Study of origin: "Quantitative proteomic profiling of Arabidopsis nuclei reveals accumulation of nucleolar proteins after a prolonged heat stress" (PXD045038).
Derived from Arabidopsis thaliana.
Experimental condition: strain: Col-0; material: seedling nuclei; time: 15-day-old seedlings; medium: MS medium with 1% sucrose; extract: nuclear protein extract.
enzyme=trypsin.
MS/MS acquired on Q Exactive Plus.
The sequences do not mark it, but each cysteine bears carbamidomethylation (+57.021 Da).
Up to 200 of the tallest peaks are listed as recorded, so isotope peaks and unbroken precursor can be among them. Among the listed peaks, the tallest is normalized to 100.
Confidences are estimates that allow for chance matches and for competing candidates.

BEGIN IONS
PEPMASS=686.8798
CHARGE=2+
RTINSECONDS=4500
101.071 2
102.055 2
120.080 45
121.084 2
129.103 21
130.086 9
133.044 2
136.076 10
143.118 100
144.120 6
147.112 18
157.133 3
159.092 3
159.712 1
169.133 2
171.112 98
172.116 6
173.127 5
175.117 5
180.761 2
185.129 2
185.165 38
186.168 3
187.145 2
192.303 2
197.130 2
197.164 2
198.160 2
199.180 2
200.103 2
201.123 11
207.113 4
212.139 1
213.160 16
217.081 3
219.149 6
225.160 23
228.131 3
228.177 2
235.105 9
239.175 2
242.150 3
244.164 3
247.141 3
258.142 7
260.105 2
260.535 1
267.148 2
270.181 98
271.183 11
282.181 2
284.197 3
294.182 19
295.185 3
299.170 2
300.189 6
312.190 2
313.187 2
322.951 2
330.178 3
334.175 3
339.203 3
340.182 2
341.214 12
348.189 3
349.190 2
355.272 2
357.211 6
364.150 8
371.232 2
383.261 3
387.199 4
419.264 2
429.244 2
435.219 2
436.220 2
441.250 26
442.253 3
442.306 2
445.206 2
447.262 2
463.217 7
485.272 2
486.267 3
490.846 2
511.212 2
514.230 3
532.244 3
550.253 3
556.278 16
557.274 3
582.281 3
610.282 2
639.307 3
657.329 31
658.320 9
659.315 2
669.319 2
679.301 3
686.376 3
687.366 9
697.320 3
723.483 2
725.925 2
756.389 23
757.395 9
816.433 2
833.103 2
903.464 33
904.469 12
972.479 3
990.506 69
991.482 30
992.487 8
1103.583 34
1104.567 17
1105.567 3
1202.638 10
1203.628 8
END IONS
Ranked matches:
1) GIVLSFVTDFFK 99%
Modifications: none
Formula: C68H101N13O17
Calculated monoisotopic mass: 1371.7438 Da
Error: +0.9 ppm
Share of listed intensity explained: 73%
Backbone bonds with an ion: 10 of 11
Order taken from the database: G1-I2
Ions assigned: 147.112 is y1 +K | 294.182 is y2 +F | 441.250 is y3 +F | 556.278 is y4 +D | 657.329 is y5 +T | 756.389 is y6 +V | 903.464 is y7 +F | 990.506 is y8 +S | 1103.583 is y9 +L | 1202.638 is y10 +V | 171.112 is b2 +GI | 270.181 is b3 +V | 383.261 is b4 +L | 129.103 is y1-H2O | 130.086 is y1-NH3 | 639.307 is y5-H2O | 972.479 is y8-H2O | 143.118 is a2 | 355.272 is a4 | 173.127 is internal LS-CO | 185.165 is internal IV-CO | 201.123 is internal LS | 207.113 is internal SF-CO | 213.160 is internal IV | 217.081 is internal TD | 235.105 is internal SF | 334.175 is internal SFV | 348.189 is internal LSF | 364.150 is internal TDF | 447.262 is internal VLSF | 463.217 is internal FVTD | 120.080 is immonium F | 121.084 is immonium F 13C | 144.120 is a2 13C | 172.116 is b2 13C | 186.168 is internal IV-CO 13C | 271.183 is b3 13C | 295.185 is y2 13C | 442.253 is y3 13C | 757.395 is y6 13C | 904.469 is y7 13C